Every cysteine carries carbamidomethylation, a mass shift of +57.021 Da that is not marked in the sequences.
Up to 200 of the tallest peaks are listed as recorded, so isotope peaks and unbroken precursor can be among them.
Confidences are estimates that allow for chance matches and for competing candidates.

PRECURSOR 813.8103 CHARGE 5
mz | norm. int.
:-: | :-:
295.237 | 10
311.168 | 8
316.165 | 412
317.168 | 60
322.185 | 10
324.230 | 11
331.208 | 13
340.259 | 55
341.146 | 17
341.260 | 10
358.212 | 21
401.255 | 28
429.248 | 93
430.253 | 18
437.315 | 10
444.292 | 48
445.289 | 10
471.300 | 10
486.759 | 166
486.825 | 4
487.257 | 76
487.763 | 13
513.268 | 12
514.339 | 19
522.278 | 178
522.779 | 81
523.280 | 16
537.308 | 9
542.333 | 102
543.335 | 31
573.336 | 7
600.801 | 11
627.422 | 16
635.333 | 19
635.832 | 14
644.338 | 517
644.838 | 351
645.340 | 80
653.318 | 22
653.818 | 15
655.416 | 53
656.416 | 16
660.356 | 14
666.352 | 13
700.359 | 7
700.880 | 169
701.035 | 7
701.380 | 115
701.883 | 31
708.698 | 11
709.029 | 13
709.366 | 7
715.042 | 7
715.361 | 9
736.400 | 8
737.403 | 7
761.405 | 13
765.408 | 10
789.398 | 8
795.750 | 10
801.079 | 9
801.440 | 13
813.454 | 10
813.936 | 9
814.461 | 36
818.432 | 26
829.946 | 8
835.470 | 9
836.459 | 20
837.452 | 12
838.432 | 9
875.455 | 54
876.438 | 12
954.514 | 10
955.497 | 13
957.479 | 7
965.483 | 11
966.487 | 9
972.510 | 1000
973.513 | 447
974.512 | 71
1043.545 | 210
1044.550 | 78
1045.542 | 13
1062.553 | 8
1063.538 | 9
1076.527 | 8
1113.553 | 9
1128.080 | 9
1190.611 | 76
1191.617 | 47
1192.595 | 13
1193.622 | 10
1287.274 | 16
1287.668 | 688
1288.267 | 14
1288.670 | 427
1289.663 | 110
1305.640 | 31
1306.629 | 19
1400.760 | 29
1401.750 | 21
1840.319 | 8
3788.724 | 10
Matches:
- LHAETLAVLDKVETHYGYTIEQFTPDQEAVENYLK: weak
Explained peaks: b3 at 322.185; y4 at 537.308; y11++ at 653.318; y11++ isotope at 653.818; y5 at 666.352; b7 at 736.400; b7 isotope at 737.403; y6 at 765.408; y7-H2O at 818.432; b8 at 835.470; y7 at 836.459; y8 at 965.483; y8 isotope at 966.487; b19-H2O++ at 1062.553; y9-NH3 at 1076.527; b20++ at 1128.080; b21++ at 1192.595; y11 at 1305.640; b33-NH3 at 3788.724

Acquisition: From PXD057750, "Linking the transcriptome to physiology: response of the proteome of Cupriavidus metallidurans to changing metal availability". The material is from Cupriavidus metallidurans CH34. Sample conditions: medium: Tris-buffered mineral salt medium with sodium gluconate. Proteolysis was carried out with trypsin. MS instrument: Orbitrap Exploris 480 | fragmentation: HCD.